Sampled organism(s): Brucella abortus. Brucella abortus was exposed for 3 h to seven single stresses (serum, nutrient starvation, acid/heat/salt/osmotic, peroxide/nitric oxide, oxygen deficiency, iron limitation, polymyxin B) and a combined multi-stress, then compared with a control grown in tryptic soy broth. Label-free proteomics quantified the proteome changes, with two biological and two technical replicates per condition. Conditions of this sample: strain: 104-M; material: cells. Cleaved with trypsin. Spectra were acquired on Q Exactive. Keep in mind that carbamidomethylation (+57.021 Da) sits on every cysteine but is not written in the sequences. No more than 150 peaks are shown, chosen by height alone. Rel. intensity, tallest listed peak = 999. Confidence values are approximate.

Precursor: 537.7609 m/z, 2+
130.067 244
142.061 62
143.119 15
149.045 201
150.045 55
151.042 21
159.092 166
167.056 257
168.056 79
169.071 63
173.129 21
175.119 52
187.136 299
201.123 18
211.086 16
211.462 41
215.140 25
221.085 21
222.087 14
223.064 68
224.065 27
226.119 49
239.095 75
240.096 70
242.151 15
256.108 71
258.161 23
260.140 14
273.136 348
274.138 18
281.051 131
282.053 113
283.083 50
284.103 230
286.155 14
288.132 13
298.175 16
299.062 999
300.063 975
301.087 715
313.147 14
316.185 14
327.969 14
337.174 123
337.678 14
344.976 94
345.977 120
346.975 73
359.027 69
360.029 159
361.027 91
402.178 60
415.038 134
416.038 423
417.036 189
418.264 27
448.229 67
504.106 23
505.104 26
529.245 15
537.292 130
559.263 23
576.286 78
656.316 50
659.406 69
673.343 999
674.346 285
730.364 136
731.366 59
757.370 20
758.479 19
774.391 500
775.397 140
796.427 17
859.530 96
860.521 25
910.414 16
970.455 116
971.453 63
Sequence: NWTPQSWR
Posterior probability: 99%
Mods: none
Formula: C49H67N15O13
Monoisotopic mass: 1073.5043 Da
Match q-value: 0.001
Taxon: Brucella abortus
Neutral mass: 1073.507 Da
Order not fixed by the main ion series: N1-W2, S6-W7
Assigned peaks: 673.343 y5, 774.391 y6, 273.136 a2, 674.346 y5 iso1, 284.103 b2-NH3, 159.092 imm(W), 775.397 y6 iso1, 337.174 y5++, 576.286 y4, 448.229 y3, 402.178 b3, 175.119 y1, 656.316 y5-NH3, 559.263 y4-NH3, 757.370 y6-NH3, 274.138 a2 iso1, 529.245 prec-NH3++, 337.678 y5++ iso1